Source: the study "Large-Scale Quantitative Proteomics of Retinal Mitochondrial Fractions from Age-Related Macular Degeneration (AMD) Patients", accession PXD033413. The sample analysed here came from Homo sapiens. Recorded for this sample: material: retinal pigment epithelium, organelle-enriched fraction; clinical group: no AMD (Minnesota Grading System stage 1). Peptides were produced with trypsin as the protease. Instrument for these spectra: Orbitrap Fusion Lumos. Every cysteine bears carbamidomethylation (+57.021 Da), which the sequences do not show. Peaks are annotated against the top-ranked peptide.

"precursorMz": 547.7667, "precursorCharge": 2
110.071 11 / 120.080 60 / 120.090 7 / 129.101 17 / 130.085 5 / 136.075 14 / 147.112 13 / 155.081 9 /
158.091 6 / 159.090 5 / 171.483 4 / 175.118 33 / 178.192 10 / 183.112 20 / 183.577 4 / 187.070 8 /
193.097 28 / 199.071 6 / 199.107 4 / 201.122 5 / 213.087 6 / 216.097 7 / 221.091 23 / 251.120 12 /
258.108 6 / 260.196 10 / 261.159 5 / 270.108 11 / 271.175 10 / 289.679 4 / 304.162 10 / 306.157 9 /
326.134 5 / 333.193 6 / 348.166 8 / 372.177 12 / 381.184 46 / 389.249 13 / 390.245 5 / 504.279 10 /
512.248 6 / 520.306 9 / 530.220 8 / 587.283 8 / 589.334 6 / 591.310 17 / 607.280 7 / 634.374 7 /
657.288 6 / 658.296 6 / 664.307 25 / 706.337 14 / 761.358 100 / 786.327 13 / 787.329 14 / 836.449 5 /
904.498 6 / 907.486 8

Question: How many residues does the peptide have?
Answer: A total of 10 residues.

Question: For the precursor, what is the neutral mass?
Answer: Take the m/z, subtract 1.00728, multiply what remains by 2, and you get 1093.519 Da.

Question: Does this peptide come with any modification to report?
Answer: No modification to report.

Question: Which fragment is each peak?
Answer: 761.358 -> y7, 381.184 -> y7²⁺, 175.118 -> y1, 193.097 -> a2, 664.307 -> y6, 221.091 -> b2, 136.075 -> immonium Y, 372.177 -> y7-H2O²⁺, 306.157 -> y2, 155.081 -> internal PG, 607.280 -> y5, 158.091 -> y1-NH3

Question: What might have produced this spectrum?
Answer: GYLPGTAEMR
Reliability: high
Close rivals: -